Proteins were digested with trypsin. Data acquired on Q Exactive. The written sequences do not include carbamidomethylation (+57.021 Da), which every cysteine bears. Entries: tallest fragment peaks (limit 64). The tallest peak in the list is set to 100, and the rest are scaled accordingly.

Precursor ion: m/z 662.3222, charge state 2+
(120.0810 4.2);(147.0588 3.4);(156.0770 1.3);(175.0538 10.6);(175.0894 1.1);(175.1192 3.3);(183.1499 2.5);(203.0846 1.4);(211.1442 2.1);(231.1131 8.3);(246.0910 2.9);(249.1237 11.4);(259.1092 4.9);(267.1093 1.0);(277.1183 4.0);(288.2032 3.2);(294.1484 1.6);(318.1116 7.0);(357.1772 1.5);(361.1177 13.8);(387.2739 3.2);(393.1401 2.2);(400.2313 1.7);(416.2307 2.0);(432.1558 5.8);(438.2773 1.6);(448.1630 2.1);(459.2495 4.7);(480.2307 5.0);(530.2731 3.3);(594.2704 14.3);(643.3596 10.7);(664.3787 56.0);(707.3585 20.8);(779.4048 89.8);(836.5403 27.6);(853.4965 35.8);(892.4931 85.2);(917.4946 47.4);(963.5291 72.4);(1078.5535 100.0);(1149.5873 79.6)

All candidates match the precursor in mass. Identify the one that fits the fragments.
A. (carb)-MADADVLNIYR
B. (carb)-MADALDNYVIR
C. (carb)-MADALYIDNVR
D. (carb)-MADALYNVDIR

(carb)-MADALDNYVIR (B).

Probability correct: 0.85
Fragment annotation: a1 147.06 | b1 175.05 | y1 175.12 | b2 246.09 | y2 288.20 | b3 361.12 | y3 387.27 | internal-DNY 393.14 | b4 432.16 | y5 664.38 | y6 779.40 | y7 892.49 | y8 963.53 | y9 1078.55 | y10 1149.59